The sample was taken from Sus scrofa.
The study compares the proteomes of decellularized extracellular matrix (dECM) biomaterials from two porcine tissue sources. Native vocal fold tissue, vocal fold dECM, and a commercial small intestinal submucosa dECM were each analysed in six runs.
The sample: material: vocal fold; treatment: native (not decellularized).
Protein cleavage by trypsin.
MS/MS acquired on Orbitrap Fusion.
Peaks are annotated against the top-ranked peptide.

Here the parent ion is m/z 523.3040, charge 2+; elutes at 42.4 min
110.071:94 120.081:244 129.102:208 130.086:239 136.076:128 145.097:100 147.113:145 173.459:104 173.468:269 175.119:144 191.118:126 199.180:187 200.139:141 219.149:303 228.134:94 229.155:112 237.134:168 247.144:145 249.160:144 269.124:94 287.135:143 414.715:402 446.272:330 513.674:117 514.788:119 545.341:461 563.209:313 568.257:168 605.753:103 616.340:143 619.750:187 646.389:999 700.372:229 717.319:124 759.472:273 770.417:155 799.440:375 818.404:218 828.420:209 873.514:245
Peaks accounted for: 175.12 y1+ +R, 446.27 y4+ +SAL, 545.34 y5+ +V, 646.39 y6+ +T, 759.47 y7+ +L, 873.51 y8+ +N, 287.14 b3+ +ATN, 269.12 b3-H2O+, 145.10 a2+, 514.79 parent-NH3++
Putative peptide: ATNLTVSALR
Conf.: 99%
Theoretical neutral mass: 1044.5928 Da | Cleavages seen: 6 of 9 | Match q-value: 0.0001 | Neutral mass: 1044.593 Da | Stretches of unproven order: A1-T2, S7-L9